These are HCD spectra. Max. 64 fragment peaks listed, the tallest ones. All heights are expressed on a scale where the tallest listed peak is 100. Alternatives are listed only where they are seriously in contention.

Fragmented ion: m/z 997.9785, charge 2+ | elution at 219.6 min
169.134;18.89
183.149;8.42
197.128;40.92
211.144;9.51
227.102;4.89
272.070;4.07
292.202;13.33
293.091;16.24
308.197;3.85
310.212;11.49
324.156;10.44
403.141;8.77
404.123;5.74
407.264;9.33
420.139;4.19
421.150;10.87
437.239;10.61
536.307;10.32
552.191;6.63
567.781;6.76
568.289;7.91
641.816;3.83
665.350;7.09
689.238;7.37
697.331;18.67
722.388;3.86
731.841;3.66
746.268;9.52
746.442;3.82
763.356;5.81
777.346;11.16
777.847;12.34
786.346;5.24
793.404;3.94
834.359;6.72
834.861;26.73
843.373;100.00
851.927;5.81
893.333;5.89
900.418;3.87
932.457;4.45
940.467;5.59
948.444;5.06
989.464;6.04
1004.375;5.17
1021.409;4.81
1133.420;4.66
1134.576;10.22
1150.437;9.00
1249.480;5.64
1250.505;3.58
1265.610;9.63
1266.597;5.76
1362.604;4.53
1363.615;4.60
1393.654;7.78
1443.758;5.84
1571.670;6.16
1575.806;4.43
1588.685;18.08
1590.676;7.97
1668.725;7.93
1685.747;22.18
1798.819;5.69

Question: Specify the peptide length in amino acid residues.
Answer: 17 amino acid residues.

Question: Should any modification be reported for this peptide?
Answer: Yes, the peptide bears carbamidomethylation on C16.

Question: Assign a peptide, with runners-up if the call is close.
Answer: VPLPPELVEQFGHMQC(cam)N
Certainty: 99%

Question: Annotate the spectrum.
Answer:
169.134 → a(2)
183.149 → PL-CO internal
197.128 → b(2)
211.144 → PL internal
227.102 → PE internal
292.202 → b(3)-H2O
293.091 → y(2)
308.197 → PLP internal
310.212 → b(3)
324.156 → PPE internal
403.141 → y(3)-H2O
404.123 → y(3)-NH3
407.264 → b(4)
420.139 → MQC(cam) internal
421.150 → y(3)
437.239 → LPPE internal
536.307 → PPELV internal
552.191 → y(4)
665.350 → PPELVE internal
722.388 → b(13)++
746.268 → y(6)
746.442 → b(7)
834.359 → y(14)-H2O++
834.861 → y(14)-NH3++
843.373 → y(14)++
851.927 → b(15)++
893.333 → y(7)
948.444 → y(16)++
989.464 → precursor-NH3++
1004.375 → y(8)-NH3
1021.409 → y(8)
1133.420 → y(9)-NH3
1150.437 → y(9)
1362.604 → y(11)
1363.615 → y(11) isotope
1443.758 → b(13)
1571.670 → y(13)-NH3
1588.685 → y(13)
1668.725 → y(14)-NH3
1685.747 → y(14)
1798.819 → y(15)

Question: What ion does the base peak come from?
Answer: m/z 843.373 represents y(14)++, namely the last 14 residues (PPELVEQFGHMQCN), charge 2+.

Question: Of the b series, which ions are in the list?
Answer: b2, b3, b4, b7, b13 and b15.